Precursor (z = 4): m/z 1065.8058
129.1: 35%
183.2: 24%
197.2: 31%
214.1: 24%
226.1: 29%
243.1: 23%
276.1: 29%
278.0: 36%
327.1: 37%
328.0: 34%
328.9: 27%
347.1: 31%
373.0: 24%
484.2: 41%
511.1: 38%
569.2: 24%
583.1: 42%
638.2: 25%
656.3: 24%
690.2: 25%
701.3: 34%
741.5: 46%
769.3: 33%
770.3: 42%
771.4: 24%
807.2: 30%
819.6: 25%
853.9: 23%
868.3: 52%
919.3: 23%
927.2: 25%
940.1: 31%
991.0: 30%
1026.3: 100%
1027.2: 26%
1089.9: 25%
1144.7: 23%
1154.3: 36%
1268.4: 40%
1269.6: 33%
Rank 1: KLLVDSLPPSTKPFQEAQSELNQAAADLNQSAGEVVHATR
Chance of being right: 0.90
Other possibilities: nothing close
Monoisotopic mass: 4259.1822 Da; Mass error: +2.8 ppm; Cleavages seen: 15 of 39; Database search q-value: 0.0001; From protein: Talin-2 (TLN2, Q9Y4G6); Taxon: Homo sapiens; Order not fixed by the main ion series: K1-D5, P8-Q18, S19-L21, Q23-A24, A25-L28, S31-A32, G33-V35, T39-R40
Labelled peaks:
- 276.1: y2
- 347.1: y3
- 484.2: y4
- 583.1: y5
- 868.3: y8
- 1026.3: y10
- 1154.3: y11
- 1268.4: y12
- 819.6: y16^2
- 919.3: y18^2
- 569.2: b5
- 656.3: b6
- 769.3: b7
- 991.0: b18^2
- 770.3: b21^3
- 638.2: b6-H2O
- 214.1: a2
- 327.1: a3
- 1089.9: b20-NH3^2 or b20-H2O^2
- 1027.2: y10+i

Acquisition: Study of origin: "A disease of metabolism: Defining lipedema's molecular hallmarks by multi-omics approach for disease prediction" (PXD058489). Sample origin: Homo sapiens. Experimental condition: run type: fraction series; material: subcutaneous adipose tissue; fraction: gel slice 1. The peptides come from proteins digested with trypsin. Instrument | Orbitrap Fusion Lumos. Fragments were measured at unit resolution, so match them within 0.5 m/z.